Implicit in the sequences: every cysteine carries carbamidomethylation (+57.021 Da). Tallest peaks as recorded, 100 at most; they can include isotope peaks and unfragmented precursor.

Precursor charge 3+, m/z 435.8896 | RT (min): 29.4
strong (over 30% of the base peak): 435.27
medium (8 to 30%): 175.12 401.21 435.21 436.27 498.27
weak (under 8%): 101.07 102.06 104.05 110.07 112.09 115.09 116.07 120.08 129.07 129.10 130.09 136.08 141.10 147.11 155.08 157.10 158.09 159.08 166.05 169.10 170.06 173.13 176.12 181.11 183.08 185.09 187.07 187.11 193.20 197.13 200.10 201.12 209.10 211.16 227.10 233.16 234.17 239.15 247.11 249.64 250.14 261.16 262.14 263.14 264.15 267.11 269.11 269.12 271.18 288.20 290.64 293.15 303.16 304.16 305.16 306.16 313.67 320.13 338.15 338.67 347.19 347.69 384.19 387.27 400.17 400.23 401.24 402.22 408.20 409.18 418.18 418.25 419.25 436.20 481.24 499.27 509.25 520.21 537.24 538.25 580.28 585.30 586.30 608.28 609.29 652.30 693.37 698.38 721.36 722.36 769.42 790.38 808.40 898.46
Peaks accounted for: 175.12 y1; 498.27 y4; 401.21 y3; 249.64 y4(2+); 585.30 y5; 608.28 b6; 537.24 b5; 158.09 y1-17; 102.06 imm E; 721.36 b7; 110.07 imm H; 173.13 internal-LS-28; 499.27 y4 iso1; 209.10 internal-AH; 338.15 internal-AHE; 157.10 internal-SP-28; 176.12 y1 iso1; 402.22 y3 iso1; 898.46 y8; 609.29 b6 iso1; 200.10 b2; 790.38 b8-18; 304.16 y2; 183.08 b2-17; 408.20 b4; 250.14 y4(2+) iso1; 481.24 y4-17; 586.30 y5 iso1; 409.18 internal-AHEA; 808.40 b8; 520.21 b5-17; 698.38 y6; 580.28 a6; 769.42 y7; 185.09 internal-SP; 384.19 y3-17; 267.11 internal-HE; 722.36 b7 iso1; 112.09 imm R-17; 201.12 internal-LS; 101.07 imm Q; 269.12 b5(2+); 320.13 internal-AHE-18; 693.37 a7; 293.15 y5(2+); 227.10 internal-PE; 181.11 internal-AH-28; 538.25 b5 iso1
Peptide: AQAHEALSPPER [0.99]
Molecular formula: C55H88N18O19; Theoretical neutral mass: 1304.6473 Da; Precursor error: -0.3 ppm; Explained intensity: 33%; Bonds covered: 9 of 11; Precursor neutral mass: 1304.647 Da; Residues whose order the peaks leave open: A1-Q2, A3-H4

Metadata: The sample was taken from Homo sapiens. Sample conditions: material: saliva; clinical group: healthy; fraction: 7. Digestion protease: trypsin. Precursor fragmentation: HCD.